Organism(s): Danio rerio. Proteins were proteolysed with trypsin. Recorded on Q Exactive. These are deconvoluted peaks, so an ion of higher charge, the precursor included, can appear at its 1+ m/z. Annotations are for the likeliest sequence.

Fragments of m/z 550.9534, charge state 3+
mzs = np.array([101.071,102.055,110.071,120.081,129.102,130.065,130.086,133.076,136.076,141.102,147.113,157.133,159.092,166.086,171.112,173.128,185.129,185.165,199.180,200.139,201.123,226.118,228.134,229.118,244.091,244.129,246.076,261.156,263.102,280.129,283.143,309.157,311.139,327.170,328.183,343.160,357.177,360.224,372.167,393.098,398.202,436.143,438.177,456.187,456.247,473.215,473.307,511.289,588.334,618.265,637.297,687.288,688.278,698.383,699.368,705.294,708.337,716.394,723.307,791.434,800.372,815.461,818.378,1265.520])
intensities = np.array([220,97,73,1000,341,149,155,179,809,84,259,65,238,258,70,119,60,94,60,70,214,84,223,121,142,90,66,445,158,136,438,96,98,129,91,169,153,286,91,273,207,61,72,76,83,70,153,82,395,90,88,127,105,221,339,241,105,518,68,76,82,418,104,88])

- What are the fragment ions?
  {"y1": 147.113, "y2": 261.156, "y3": 360.224, "y4": 473.307, "y5": 588.334, "y6": 716.394, "y7": 815.461, "b3": 372.167, "b4": 473.215, "b6": 723.307, "y1-H2O": 129.102, "y1-NH3": 130.086, "y2-NH3": 244.129, "y6-H2O": 698.383, "y6-NH3": 699.368, "b4-NH3": 456.187, "b5-H2O": 618.265, "b6-H2O": 705.294, "b7-H2O": 818.378, "a1": 101.071, "int SI-CO": 173.128, "int VQ-CO": 200.139, "int SI": 201.123, "int VQ": 228.134, "int DI": 229.118, "int QD": 244.091, "int VQD": 343.160, "int QDI": 357.177, "int IVQD": 456.247, "imm. Y": 136.076, "imm. W": 159.092}

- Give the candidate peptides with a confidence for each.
  QGWTYSIVQDIVNK (confidence 0.99)

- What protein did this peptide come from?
  Ryanodine receptor 1 (ryr1b, A0A8M6YTI2), residues 1010 to 1023.

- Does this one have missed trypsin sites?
  The peptide contains none.

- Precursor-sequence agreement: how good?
  Taking 550.9544 as the calculated m/z, the error equals -1.8 ppm.

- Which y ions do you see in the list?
  y1, y2, y3, y4, y5, y6 and y7.